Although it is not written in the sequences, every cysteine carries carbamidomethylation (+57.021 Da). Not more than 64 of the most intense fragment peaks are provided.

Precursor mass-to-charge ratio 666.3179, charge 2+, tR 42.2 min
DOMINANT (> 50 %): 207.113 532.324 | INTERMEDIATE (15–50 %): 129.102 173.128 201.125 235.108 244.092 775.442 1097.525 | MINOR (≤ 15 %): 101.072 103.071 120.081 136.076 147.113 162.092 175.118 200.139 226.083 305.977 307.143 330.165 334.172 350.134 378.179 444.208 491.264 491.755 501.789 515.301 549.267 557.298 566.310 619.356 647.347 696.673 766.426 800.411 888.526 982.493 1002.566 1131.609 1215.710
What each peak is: 147.113 is y1+; 307.143 is y2+; 378.179 is y3+; 491.264 is y4+; 619.356 is y5+; 766.426 is y6+; 982.493 is y8+; 491.755 is y8++; 1097.525 is y9+; 549.267 is y9++; 235.108 is b2+; 350.134 is b3+; 129.102 is y1-H2O+; 207.113 is a2+; 120.081 is imm. F
Interpretation: SFDSEFKLACK
Posterior probability: 99%
Alternatives: none close
Formula: C59H90N14O19S
Calculated mass: 1330.6227 Da
Mass error: -1.1 ppm
Intensity explained: 44%
Bonds covered: 8 of 10
Source protein: Cytoplasmic dynein 1 heavy chain 1 (DYNC1H1, Q14204)
Observed mass: 1330.621 Da
Order taken from the database: S1-F2, S4-E5
Apparently also in the isolation window: TVENIKDPLFR (2+, m/z 666.37): 175.118 is y1+; 201.125 is b2+; 330.165 is b3+; 444.208 is b4+; 532.324 is y4+; 647.347 is y5+; 775.442 is y6+; 800.411 is b7+; 888.526 is y7+; 1002.566 is y8+; 1131.609 is y9+

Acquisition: Taxonomy: Homo sapiens. Recorded for this sample: run type: fraction series; material: kidney cortex biopsy, pooled; fraction: gel slice 03. Peptides were generated by digestion with trypsin. The peptides were measured on Q Exactive HF.